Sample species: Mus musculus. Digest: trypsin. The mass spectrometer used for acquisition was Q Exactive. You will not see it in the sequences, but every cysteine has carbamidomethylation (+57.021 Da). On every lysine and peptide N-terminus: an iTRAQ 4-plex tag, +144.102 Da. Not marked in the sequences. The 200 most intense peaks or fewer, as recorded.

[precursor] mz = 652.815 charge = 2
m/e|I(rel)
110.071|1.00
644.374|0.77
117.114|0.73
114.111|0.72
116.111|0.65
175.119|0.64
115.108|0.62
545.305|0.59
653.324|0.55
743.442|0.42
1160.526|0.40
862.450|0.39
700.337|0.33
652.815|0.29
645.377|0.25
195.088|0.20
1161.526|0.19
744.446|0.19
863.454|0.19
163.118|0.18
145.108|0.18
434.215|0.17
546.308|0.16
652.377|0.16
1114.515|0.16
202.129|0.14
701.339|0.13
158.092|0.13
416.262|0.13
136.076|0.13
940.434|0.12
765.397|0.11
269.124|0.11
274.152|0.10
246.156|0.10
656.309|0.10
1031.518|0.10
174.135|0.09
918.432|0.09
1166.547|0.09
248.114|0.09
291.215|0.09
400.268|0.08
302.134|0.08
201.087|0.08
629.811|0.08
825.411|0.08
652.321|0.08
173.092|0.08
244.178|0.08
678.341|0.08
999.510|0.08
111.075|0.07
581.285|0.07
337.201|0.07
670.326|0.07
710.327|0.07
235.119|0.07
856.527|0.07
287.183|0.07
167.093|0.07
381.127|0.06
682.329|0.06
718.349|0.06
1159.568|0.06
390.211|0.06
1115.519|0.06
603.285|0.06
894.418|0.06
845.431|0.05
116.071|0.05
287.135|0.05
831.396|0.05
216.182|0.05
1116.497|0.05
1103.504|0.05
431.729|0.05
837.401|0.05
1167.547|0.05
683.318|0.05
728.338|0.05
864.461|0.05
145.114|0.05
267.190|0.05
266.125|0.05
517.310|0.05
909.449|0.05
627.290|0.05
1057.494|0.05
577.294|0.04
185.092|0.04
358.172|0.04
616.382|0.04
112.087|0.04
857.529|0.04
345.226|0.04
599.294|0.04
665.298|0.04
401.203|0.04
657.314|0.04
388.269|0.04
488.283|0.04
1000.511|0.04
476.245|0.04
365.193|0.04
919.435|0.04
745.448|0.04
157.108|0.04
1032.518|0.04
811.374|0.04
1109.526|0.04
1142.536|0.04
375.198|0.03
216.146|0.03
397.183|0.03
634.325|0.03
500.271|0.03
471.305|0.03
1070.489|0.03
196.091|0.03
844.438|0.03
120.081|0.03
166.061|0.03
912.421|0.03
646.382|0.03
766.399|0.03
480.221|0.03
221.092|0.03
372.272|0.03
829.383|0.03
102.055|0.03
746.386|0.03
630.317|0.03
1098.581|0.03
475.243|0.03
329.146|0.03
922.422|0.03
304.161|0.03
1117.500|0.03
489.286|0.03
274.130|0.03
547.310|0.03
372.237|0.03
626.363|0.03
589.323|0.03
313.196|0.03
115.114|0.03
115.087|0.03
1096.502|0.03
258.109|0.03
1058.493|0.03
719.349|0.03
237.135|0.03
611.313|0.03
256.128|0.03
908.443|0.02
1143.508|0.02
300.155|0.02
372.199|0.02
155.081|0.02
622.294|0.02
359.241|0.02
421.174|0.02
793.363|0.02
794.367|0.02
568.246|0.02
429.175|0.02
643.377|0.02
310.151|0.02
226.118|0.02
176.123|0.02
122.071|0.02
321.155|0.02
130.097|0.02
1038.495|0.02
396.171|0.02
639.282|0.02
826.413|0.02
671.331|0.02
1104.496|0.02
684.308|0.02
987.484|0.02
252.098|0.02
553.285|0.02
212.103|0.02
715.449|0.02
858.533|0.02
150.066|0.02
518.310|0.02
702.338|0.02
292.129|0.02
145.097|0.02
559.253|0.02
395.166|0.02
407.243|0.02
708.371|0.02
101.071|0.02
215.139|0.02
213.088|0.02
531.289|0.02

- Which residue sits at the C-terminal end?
  The residue is arginine (R).

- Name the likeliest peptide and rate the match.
  GYN[Deamidated]FTTTAER (very high)

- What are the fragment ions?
  175.119 (y1 +R), 304.161 (y2 +E), 375.198 (y3 +A), 476.245 (y4 +T), 577.294 (y5 +T), 678.341 (y6 +T), 825.411 (y7 +F), 940.434 (y8 +N[Deamidated]), 1103.504 (y9 +Y), 202.129 (b1 +G), 365.193 (b2 +Y), 480.221 (b3 +N[Deamidated]), 627.290 (b4 +F), 728.338 (b5 +T), 829.383 (b6 +T), 157.108 (y1-H2O), 158.092 (y1-NH3), 287.135 (y2-NH3), 358.172 (y3-NH3), 922.422 (y8-H2O), 710.327 (b5-H2O), 811.374 (b6-H2O), 912.421 (b7-H2O), 174.135 (a1), 337.201 (a2), 599.294 (a4), 700.337 (a5), 652.815 (p++), 102.055 (immonium E), 112.087 (immonium R-NH3), 120.081 (immonium F), 136.076 (immonium Y), 145.108 (tag ion), 114.111 (tag reporter), 115.108 (tag reporter), 115.114 (tag reporter), 116.111 (tag reporter), 117.114 (tag reporter), 176.123 (y1 isotope), 701.339 (a5 isotope), 702.338 (a5 2nd isotope), 826.413 (y7 isotope)